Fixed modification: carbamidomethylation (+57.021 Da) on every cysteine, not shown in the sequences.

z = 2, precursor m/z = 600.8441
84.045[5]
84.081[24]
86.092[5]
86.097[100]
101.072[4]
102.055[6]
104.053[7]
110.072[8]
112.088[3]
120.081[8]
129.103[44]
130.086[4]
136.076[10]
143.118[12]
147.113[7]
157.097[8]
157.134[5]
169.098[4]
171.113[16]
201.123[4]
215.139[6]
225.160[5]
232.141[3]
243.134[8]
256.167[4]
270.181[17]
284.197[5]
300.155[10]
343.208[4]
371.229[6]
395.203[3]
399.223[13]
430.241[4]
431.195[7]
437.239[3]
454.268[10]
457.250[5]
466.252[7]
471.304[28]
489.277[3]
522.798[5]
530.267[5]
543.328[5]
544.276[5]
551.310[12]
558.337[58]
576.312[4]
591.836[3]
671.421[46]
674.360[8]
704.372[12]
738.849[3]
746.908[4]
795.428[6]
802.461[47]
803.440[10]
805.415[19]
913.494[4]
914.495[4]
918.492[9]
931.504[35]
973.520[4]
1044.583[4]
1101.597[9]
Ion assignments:
* 84.045 = imm. E-H2O
* 84.081 = imm. K-NH3
* 86.097 = imm. L/I
* 102.055 = imm. E
* 104.053 = imm. M
* 112.088 = imm. R-NH3
* 129.103 = a2+
* 130.086 = y1-NH3+
* 143.118 = GL-CO internal
* 147.113 = y1+
* 157.097 = b2+
* 169.098 = PA internal
* 171.113 = GL internal
* 201.123 = LS internal
* 215.139 = LE-CO internal
* 243.134 = LE internal
* 270.181 = b3+
* 300.155 = GLE internal
* 371.229 = a4+
* 399.223 = b4+
* 431.195 = GLEM internal
* 457.250 = y8-H2O++
* 466.252 = y8++
* 471.304 = y4+
* 522.798 = y9++
* 530.267 = b5+
* 551.310 = y10++
* 558.337 = y5+
* 591.836 = parent-H2O++
* 671.421 = y6+
* 802.461 = y7+
* 913.494 = y8-H2O+
* 914.495 = y8-H2O+ isotope
* 931.504 = y8+
* 1044.583 = y9+
Candidate peptides: {"VGLEMLSPARK": "99%"}
PTMs: none | Chemical formula: C52H93N15O15S | Mass error: +3.3 ppm | Intensity explained: 76% | From protein: Electron transfer flavoprotein FAD-binding domain protein (etfA, B0MCQ6) | Position in protein: 33-43 | Organism: Anaerostipes caccae | Observed mass: 1199.674 Da

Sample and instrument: Organisms in this study: Anaerostipes caccae and Pseudoramibacter alactolyticus. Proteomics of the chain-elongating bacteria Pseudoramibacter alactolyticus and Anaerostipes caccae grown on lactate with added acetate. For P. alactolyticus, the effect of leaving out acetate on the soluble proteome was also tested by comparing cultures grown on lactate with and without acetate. Conditions of this sample: material: cells; time: mid-exponential phase. The protein sample was treated with trypsin for digestion. Precursors were fragmented using HCD; instrument: Q Exactive.